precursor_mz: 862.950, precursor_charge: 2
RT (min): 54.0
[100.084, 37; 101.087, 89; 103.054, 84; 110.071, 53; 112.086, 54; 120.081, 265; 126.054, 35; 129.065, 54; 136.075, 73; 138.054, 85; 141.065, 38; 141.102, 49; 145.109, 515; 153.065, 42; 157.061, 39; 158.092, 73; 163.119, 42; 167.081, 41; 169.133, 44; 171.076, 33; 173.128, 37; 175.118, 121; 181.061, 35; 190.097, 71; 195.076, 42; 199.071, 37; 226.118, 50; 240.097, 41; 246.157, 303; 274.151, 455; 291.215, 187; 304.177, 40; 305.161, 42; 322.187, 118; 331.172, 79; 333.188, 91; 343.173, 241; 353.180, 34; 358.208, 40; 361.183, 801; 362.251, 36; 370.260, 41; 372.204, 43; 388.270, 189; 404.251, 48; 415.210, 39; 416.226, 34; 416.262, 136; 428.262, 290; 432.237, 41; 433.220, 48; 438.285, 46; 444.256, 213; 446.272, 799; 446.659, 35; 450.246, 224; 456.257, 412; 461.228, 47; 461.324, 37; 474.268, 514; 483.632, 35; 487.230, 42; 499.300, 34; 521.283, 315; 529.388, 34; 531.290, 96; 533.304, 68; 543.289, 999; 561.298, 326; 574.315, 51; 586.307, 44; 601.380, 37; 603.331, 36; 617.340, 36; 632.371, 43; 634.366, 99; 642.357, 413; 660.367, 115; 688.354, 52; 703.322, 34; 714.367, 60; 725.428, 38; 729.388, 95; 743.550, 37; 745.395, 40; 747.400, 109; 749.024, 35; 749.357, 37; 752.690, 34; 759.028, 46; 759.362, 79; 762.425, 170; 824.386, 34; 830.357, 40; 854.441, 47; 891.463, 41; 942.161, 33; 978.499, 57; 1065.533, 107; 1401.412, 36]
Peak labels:
175.12,y1
322.19,y2
450.25,y3
521.28,y4
634.37,y5
762.43,y6
891.46,y7
978.50,y8
1065.53,y9
274.15,b1
361.18,b2
474.27,b3
561.30,b4
660.37,b5
747.40,b6
158.09,y1-NH3
304.18,y2-H2O
305.16,y2-NH3
432.24,y3-H2O
433.22,y3-NH3
617.34,y5-NH3
745.40,y6-NH3
343.17,b2-H2O
456.26,b3-H2O
543.29,b4-H2O
642.36,b5-H2O
729.39,b6-H2O
246.16,a1
333.19,a2
446.27,a3
533.30,a4
632.37,a5
854.44,precursor-NH3++
112.09,imm R-NH3
120.08,imm F
145.11,whole tag
Call: (+144.10)-ESISVSSEQLAQFR, secure
PTMs: an iTRAQ 4-plex tag on the N-terminus
Theoretical neutral mass: 1723.8863 Da
Explained intensity: 69%
Bonds covered: 13 of 13
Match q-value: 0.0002
Protein match: Carbonic anhydrase 1 (CA1, P00915)
Location: 215-228
Taxon: Homo sapiens

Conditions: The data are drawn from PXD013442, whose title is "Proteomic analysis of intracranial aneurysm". Taxon: Homo sapiens. Conditions of this sample: material: brain vessel tissue; groups in itraq mix: control and three intracranial aneurysm subgroups (pooled). Proteins were digested with trypsin. Instrument: LTQ Orbitrap; fragmentation: HCD.